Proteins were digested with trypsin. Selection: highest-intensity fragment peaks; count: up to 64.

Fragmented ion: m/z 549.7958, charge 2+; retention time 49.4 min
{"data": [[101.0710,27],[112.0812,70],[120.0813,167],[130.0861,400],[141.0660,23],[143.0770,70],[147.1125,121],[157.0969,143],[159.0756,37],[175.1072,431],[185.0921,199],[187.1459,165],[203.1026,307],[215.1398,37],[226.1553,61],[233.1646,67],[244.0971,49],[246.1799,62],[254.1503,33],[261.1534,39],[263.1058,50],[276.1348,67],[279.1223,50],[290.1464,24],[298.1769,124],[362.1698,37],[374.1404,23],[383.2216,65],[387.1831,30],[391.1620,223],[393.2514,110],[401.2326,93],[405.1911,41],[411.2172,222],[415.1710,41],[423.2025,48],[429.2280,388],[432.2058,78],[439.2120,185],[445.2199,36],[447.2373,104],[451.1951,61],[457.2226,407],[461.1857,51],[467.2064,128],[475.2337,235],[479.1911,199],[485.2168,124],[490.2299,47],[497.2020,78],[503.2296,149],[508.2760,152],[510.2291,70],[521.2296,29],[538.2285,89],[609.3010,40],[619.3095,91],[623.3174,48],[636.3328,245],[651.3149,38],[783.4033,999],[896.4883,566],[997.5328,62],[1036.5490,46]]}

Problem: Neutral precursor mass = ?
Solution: Evaluating 2 × (m/z − 1.00728) gives 1097.577 Da.

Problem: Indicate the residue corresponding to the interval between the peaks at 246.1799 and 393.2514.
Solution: A residue mass of 147.0684, that of phenylalanine (F), matches the observed gap of 147.0715.

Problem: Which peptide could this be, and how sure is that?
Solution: {"TTIFQDFVK": "99%"}

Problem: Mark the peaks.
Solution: y6 (783.4033); y7 (896.4883); a2 (175.1072); y1-NH3 (130.0861); b2 (203.1026); y5 (636.3328); internal FQD (391.1620); b2-H2O (185.0921); F immonium (120.0813); internal TI-CO (187.1459); y4 (508.2760); b3-H2O (298.1769); y1 (147.1125); y3 (393.2514); y5-NH3 (619.3095); internal FQDF (538.2285); internal FQ (276.1348); y8 (997.5328); y2 (246.1799); internal QDFV (490.2299); internal TI (215.1398); internal DFV (362.1698); Q immonium (101.0710)

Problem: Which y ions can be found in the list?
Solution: y1, y2, y3, y4, y5, y6, y7 and y8.

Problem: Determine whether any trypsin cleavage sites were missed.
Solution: Zero missed sites.

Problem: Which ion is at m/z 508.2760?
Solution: The peak at m/z 508.2760 is y4: the last 4 residues (DFVK), charge 1+.